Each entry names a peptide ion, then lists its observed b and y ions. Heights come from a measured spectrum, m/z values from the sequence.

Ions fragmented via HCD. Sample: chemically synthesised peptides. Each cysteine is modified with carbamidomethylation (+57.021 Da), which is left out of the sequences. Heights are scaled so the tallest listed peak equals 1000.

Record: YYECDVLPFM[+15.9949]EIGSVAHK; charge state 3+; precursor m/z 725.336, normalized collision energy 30
616.311 <1000> [y11^2];
1231.614 <671> [y11];
598.331 <541> [y6];
672.853 <334> [y12^2];
327.134 <317> [b2];
840.457 <290> [y8];
711.415 <231> [y7];
987.493 <214> [y9];
943.387 <205> [b7];
830.303 <202> [b6];
284.172 <172> [y2];
355.209 <130> [y3];
456.177 <124> [b3];
924.437 <105> [y16^2];
731.234 <98> [b5];
1134.561 <93> [y10];
147.113 <87> [y1];
1344.698 <84> [y12];
541.309 <79> [y5];
494.250 <76> [y9^2];
859.916 <75> [y15^2];
567.784 <64> [y10^2];
779.900 <55> [y14^2];
356.211 <25> [y7^2];
1187.508 <22> [b9];
454.277 <22> [y4]

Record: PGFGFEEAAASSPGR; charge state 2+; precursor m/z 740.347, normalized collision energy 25
974.454 <1000> [y10];
645.331 <886> [y7];
716.369 <838> [y8];
574.294 <700> [y6];
845.411 <651> [y9];
1178.544 <613> [y12];
329.193 <576> [y3];
635.282 <558> [b6];
175.119 <551> [y1];
155.081 <546> [b2];
506.240 <544> [b5];
302.150 <511> [b3];
764.325 <447> [b7];
503.257 <423> [y5];
416.225 <345> [y4];
906.399 <311> [b9];
835.362 <295> [b8];
359.171 <280> [b4];
1121.522 <263> [y11];
977.436 <229> [b10];
1382.634 <201> [y14]

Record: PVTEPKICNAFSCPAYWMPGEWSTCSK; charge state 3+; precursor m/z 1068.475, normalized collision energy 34
1051.451 <1000> [y9];
1182.492 <226> [y10];
582.255 <214> [y5];
768.334 <171> [y6];
197.128 <158> [b2];
495.223 <152> [y4];
427.219 <147> [b4];
394.175 <118> [y3];
1368.571 <116> [y11];
954.399 <110> [y8];
526.229 <100> [y9^2];
298.176 <95> [b3];
1110.561 <77> [b10];
1257.630 <67> [b11];
1504.692 <67> [b13];
234.145 <49> [y2];
1344.662 <48> [b12];
897.377 <48> [y7];
555.784 <42> [b10^2];
629.318 <40> [b11^2];
765.451 <39> [b7];
652.366 <36> [b6];
1531.634 <33> [y12];
836.895 <29> [b15^2];
925.481 <28> [b8];
1699.724 <24> [y14];
147.113 <22> [y1];
1039.524 <22> [b9];
672.834 <21> [b12^2];
591.750 <21> [y10^2];
752.850 <18> [b13^2];
524.271 <16> [b5]

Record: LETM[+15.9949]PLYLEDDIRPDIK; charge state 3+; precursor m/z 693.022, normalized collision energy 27
793.925 <1000> [y13^2];
260.197 <343> [y2];
243.134 <217> [b2];
917.966 <199> [y15^2];
688.856 <98> [y11^2];
344.182 <96> [b3];
867.443 <94> [y14^2];
491.217 <70> [b4];
371.235 <60> [y6^2];
147.113 <56> [y1];
741.462 <51> [y6];
607.325 <51> [y10^2];
909.435 <47> [b15^2];
1100.558 <45> [y9];
982.488 <44> [y16^2];
1213.642 <43> [y10];
745.398 <41> [y12^2];
1376.706 <37> [y11];
971.516 <33> [y8];
472.277 <30> [y4];
1586.842 <22> [y13];
628.378 <22> [y5];
856.489 <20> [y7];
428.748 <15> [y7^2];
864.417 <15> [b7];
550.783 <11> [y9^2];
486.261 <11> [y8^2];
701.354 <10> [b6];
965.977 <6> [b16^2];
588.270 <4> [b5];
1336.598 <4> [b11];
977.501 <4> [b8];
803.395 <4> [b13^2];
1489.790 <4> [y12]

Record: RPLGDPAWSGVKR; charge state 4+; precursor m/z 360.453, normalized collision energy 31
175.119 <1000> [y1];
546.336 <811> [y5];
254.161 <600> [b2];
424.267 <480> [b4];
539.294 <461> [b5];
300.840 <407> [y8^3];
732.415 <406> [y6];
367.245 <303> [b3];
450.756 <292> [y8^2];
402.230 <254> [y7^2];
803.452 <220> [y7];
459.304 <219> [y4];
366.711 <198> [y6^2];
303.214 <126> [y2];
230.156 <44> [y4^2];
636.346 <41> [b6];
273.672 <35> [y5^2]

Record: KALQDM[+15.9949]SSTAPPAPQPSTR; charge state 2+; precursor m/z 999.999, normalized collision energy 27
950.505 <1000> [y9];
1049.493 <359> [b10];
685.363 <296> [y6];
460.251 <167> [y4];
556.309 <128> [b5];
1021.543 <120> [y10];
853.453 <94> [y8];
1122.590 <60> [y11];
978.456 <59> [b9];
1314.636 <56> [b13];
1209.622 <53> [y12];
1296.654 <51> [y13];
1443.690 <35> [y14];
313.223 <34> [b3];
175.119 <31> [y1];
900.433 <29> [y17^2];
877.408 <27> [b8];
790.376 <26> [b7];
703.344 <19> [b6];
1146.546 <17> [b11];
935.952 <17> [y18^2];
441.282 <16> [b4];
588.310 <13> [y5];
843.891 <12> [y16^2]

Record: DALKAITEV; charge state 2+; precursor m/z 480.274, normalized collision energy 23
842.462 <1000> [b8];
118.086 <862> [y1];
612.372 <506> [b6];
713.419 <461> [b7];
773.477 <372> [y7];
187.071 <357> [b2];
660.393 <286> [y6];
348.177 <157> [y3];
247.129 <151> [y2];
499.287 <147> [b5];
300.155 <102> [b3];
421.735 <75> [b8^2];
428.250 <50> [b4];
357.213 <47> [b7^2];
532.298 <35> [y5];
387.242 <17> [y7^2];
461.261 <16> [y4]

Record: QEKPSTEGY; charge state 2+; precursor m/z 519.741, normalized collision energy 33
182.081 <1000> [y1];
239.103 <911> [y2];
781.373 <160> [y7];
653.278 <120> [y6];
800.378 <90> [b7];
857.400 <72> [b8];
258.108 <66> [b2];
429.204 <63> [b8^2];
910.415 <37> [y8];
671.336 <34> [b6];
368.145 <32> [y3];
469.193 <22> [y4];
570.288 <19> [b5];
386.203 <18> [b3];
400.693 <8> [b7^2];
556.225 <8> [y5];
483.256 <7> [b4]

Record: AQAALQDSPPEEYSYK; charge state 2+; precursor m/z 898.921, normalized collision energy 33
1012.462 <1000> [y8];
271.140 <805> [b3];
200.103 <703> [b2];
1099.494 <460> [y9];
342.177 <349> [b4];
1214.521 <339> [y10];
310.176 <298> [y2];
147.113 <278> [y1];
136.074 <248> [imm. Y];
560.271 <234> [y4];
915.409 <219> [y7];
1342.580 <209> [y11]

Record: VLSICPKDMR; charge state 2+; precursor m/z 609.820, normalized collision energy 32
306.159 <1000> [y2];
1006.481 <706> [y8];
646.334 <620> [y5];
806.365 <496> [y6];
175.119 <440> [y1];
503.744 <376> [y8^2];
213.160 <293> [b2];
560.286 <267> [y9^2];
913.481 <208> [b8];
300.192 <183> [b3];
403.686 <165> [y6^2];
919.449 <155> [y7];
460.228 <122> [y7^2];
1119.565 <48> [y9];
421.186 <42> [y3]

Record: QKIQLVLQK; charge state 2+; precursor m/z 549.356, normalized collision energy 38
147.113 <1000> [y1];
388.255 <616> [y3];
257.161 <490> [b2];
841.551 <335> [y7];
275.171 <298> [y2];
600.408 <279> [y5];
487.324 <270> [y4];
370.245 <253> [b3];
728.466 <237> [y6];
710.456 <168> [b6];
244.166 <102> [y4^2]

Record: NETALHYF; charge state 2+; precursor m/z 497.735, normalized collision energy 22
751.377 <1000> [y6];
244.093 <493> [b2];
650.330 <289> [y5];
579.293 <167> [y4];
466.208 <167> [y3];
166.086 <109> [y1];
329.150 <78> [y2];
345.140 <68> [b3];
880.420 <55> [y7];
666.321 <35> [b6];
440.714 <23> [y7^2];
416.178 <23> [b4];
376.192 <17> [y6^2];
290.150 <16> [y4^2];
529.262 <14> [b5];
333.664 <11> [b6^2]